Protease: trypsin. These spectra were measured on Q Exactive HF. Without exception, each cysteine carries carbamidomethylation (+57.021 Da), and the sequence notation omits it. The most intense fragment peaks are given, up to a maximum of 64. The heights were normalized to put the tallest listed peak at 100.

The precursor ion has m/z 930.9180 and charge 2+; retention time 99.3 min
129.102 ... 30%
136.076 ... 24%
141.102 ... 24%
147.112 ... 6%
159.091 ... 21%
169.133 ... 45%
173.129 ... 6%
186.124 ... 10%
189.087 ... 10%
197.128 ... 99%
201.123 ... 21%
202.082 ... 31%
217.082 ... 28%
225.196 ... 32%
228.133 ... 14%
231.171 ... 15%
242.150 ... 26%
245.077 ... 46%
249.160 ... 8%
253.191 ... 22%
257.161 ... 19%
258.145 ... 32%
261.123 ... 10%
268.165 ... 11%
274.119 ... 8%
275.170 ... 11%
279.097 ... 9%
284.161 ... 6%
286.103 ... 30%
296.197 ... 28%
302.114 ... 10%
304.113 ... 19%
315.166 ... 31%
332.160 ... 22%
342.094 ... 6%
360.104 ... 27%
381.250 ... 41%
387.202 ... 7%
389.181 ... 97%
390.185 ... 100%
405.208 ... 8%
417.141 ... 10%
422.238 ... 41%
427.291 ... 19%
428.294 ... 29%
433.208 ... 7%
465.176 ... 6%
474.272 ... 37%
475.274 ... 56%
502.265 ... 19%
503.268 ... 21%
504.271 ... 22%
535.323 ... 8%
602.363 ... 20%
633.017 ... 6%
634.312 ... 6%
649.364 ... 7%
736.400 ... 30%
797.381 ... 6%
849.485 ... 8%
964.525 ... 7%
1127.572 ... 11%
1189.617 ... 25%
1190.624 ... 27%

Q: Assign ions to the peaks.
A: 147.112 -> y1; 275.170 -> y2; 422.238 -> y3; 535.323 -> y4; 649.364 -> y5; 736.400 -> y6; 849.485 -> y7; 1127.572 -> y9; 189.087 -> b2; 304.113 -> b3; 129.102 -> y1-H2O; 257.161 -> y2-H2O; 258.145 -> y2-NH3; 405.208 -> y3-NH3; 286.103 -> b3-H2O; 136.076 -> imm Y; 159.091 -> imm W

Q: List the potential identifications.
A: STDEDWDYISNIFQK [very high, 99%]

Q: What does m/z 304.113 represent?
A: Peak m/z 304.113 -> b3: the first 3 residues (STD), charge 1+.

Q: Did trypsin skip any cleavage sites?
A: Zero.

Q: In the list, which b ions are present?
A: b2 and b3.